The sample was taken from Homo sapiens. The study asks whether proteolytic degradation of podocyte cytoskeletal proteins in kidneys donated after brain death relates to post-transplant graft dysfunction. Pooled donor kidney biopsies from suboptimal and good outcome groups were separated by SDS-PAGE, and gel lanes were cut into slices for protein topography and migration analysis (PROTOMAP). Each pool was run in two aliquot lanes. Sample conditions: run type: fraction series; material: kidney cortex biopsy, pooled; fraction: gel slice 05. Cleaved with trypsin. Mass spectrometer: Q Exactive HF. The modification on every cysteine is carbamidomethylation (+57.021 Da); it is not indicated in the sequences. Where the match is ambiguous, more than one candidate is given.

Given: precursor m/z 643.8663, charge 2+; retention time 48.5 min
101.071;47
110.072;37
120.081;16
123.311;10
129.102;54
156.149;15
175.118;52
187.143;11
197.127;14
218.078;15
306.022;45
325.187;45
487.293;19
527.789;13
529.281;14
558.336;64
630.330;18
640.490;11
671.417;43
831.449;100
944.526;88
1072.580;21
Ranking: {"ITQLCLAAIQR": "almost certain"}
Precursor mass error: +0.3 ppm; Cleavages seen: 7 of 10; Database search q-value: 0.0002; Source protein: Protein MON2 homolog (MON2, Q7Z3U7); Species: Homo sapiens; Observed mass: 1285.718 Da; Order taken from the database: I1-T2, A8-Q10
Annotated peaks:
immonium Q	101.071
y1	175.118
a2	187.143
b2-18	197.127
b3-18	325.187
y4	487.293
y5	558.336
y6	671.417
y7	831.449
y8	944.526
y9	1072.580